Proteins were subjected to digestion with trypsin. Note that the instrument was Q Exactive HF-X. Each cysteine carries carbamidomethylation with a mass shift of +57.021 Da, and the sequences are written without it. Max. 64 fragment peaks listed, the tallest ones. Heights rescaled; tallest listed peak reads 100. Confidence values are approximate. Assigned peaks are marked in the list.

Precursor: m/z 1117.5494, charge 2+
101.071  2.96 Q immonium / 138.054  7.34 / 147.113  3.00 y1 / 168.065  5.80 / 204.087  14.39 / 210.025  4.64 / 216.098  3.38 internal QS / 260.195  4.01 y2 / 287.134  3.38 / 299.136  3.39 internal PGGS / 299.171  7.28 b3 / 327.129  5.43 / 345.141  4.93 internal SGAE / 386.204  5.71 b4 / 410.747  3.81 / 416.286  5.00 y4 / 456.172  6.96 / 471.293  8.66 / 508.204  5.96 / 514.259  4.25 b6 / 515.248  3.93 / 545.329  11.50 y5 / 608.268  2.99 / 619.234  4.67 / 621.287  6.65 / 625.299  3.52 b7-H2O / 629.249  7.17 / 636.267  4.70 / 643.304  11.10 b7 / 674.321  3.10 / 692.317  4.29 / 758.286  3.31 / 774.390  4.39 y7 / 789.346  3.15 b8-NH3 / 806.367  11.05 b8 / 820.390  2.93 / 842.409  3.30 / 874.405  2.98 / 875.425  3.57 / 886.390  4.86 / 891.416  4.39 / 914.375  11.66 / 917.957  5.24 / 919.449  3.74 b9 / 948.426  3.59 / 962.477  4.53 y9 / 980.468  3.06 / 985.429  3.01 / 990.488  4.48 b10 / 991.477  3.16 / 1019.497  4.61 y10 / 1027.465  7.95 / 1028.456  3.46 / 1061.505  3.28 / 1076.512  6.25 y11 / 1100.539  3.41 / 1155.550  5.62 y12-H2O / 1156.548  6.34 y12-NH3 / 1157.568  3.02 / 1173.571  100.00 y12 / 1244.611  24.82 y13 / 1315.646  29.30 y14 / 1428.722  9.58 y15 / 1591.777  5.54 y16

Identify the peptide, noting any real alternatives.
- AVQSGAEYIAAPGGSTNDEGVIK 99%

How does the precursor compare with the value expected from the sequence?
Taking 1117.5504 as the calculated m/z, the error equals -0.9 ppm.

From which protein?
Uncharacterized protein (DPMN_079816, A0A9D3YT97, Dreissena polymorpha), residues 163 to 185; it is shared, with other genes numbering 1.